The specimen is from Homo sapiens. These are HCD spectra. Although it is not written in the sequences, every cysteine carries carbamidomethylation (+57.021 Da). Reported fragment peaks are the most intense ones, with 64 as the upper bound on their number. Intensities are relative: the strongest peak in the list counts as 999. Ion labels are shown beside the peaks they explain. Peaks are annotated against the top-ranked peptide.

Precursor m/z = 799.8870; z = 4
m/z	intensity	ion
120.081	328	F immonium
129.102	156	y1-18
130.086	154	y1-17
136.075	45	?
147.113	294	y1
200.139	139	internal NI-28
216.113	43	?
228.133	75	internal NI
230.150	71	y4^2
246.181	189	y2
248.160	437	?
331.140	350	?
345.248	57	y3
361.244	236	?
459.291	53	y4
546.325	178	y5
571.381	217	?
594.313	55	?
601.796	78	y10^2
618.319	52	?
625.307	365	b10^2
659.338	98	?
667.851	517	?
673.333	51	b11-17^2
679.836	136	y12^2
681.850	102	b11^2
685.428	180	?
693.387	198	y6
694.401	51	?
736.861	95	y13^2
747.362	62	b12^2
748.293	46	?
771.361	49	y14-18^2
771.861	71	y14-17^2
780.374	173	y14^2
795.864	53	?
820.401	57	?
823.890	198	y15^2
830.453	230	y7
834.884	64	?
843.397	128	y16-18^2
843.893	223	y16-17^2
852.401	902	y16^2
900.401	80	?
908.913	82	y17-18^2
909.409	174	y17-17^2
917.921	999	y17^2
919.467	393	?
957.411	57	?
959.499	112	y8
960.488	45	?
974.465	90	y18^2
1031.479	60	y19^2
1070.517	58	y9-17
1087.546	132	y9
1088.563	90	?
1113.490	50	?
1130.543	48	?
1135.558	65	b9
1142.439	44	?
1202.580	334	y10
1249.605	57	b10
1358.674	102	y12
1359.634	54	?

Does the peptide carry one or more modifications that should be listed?
Yes. Modification list: carbamylation on the N-terminus.

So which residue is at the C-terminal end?
It is lysine (K).

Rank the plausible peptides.
- (+43.01)-NLITNTKFCNIMGSSNGVDQEHFSNVVK (confidence 99%)

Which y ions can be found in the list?
y1, y2, y3, y4, y5, y6, y7, y8, y9, y10, y12, y13, y14, y15, y16, y17, y18 and y19.

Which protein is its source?
Tropomodulin-3 (TMOD3, Q9NYL9), residues 142 to 169.

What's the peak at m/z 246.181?
The signal at m/z 246.181 corresponds to y2, namely the last 2 residues (VK), charge 1+.

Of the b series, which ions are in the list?
b9, b10, b11 and b12.